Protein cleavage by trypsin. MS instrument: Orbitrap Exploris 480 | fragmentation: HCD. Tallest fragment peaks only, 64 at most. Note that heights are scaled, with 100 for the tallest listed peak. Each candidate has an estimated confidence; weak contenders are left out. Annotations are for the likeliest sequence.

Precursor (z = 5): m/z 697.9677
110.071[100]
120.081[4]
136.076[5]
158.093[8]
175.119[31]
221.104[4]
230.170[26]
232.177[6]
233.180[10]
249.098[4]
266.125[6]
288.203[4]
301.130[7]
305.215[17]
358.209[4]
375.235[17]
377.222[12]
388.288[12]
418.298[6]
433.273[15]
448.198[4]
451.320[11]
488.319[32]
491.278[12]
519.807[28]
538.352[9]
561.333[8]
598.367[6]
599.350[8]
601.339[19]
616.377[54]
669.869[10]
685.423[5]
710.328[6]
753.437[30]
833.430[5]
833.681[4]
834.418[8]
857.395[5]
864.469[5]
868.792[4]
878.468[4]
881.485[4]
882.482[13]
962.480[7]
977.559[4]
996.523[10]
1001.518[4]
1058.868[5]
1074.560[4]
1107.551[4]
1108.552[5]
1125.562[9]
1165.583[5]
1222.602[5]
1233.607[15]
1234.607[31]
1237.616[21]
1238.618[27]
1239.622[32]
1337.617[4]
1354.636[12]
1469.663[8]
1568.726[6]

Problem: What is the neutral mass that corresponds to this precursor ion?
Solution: 3484.802 Da, i.e. (m/z − 1.00728) × 5.

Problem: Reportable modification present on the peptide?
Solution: Yep: a TMTpro tag on the N-terminus, a TMTpro tag on K3 and a TMTpro tag on K8.

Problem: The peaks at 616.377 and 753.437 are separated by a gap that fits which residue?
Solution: The distance between the peaks is 137.060, which fits the residue mass of histidine (H), 137.059.

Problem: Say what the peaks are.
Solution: 110.071 (imm H) | 616.377 (y5) | 488.319 (y4) | 175.119 (y1) | 753.437 (y6) | 519.807 (b4 2+) | 601.339 (b5 2+) | 305.215 (tag ion) | 375.235 (y3) | 882.482 (y7) | 377.222 (y6 2+) | 491.278 (b2) | 1354.636 (y11) | 996.523 (y8) | 669.869 (b6 2+) | 1125.562 (y9) | 599.350 (y5-NH3) | 158.093 (y1-NH3) | 1469.663 (y12) | 301.130 (internal YH) | 598.367 (y5-H2O) | 1568.726 (y13) | 266.125 (internal HQ) | 1108.552 (y9-H2O 13C) | 864.469 (y7-H2O) | 136.076 (imm Y) | 1074.560 (y15 2+) | 1337.617 (y11-NH3) | 288.203 (y2) | 868.792 (b14 3+) | 448.198 (internal YHF) | 358.209 (y3-NH3) | 120.081 (imm F) | 1107.551 (y9-H2O)

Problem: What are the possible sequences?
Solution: [TMTpro]-ADK[TMTpro]DYHFK[TMTpro]VDNDENEHQLSLR - secure

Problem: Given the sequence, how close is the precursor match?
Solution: Computed m/z 697.9704, giving -3.9 ppm error.

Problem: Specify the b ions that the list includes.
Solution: b2, b4, b5, b6 and b14.